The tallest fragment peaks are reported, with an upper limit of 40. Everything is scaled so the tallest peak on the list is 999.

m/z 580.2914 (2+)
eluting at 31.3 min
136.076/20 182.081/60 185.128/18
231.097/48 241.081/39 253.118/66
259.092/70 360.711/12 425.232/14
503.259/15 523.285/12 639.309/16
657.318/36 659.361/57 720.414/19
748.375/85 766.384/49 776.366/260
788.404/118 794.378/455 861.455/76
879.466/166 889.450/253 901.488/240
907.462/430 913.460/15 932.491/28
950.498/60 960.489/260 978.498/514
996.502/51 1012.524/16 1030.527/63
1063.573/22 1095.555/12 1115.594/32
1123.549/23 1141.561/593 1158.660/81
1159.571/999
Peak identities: 136.076 [immonium Y] | 182.081 [y1] | 185.128 [int(LA)] | 231.097 [a2] | 241.081 [b2-H2O] | 253.118 [y2] | 259.092 [b2] | 503.259 [y4] | 639.309 [b5-H2O] | 657.318 [b5] | 659.361 [y5] | 766.384 [a6] | 776.366 [b6-H2O] | 788.404 [y6] | 794.378 [b6] | 879.466 [a7] | 889.450 [b7-H2O] | 901.488 [y7] | 907.462 [b7] | 950.498 [a8] | 960.489 [b8-H2O] | 978.498 [b8] | 1012.524 [y8-H2O] | 1030.527 [y8] | 1159.571 [precursor]
Proposed peptides:
#1 EEIERHLAY (near certain)
Theoretical neutral mass: 1158.5669 Da
Error: +1.1 ppm
Intensity explained: 80%
Protein: RAD50-interacting protein 1 (RINT1, Q6NUQ1)
Neutral mass: 1158.568 Da
Stretches of unproven order: none

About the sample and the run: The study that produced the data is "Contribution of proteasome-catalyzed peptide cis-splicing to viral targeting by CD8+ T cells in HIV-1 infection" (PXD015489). The sample comes from Homo sapiens. Take into account that no protease digestion was applied to these peptides. These spectra were measured on Orbitrap Fusion Lumos.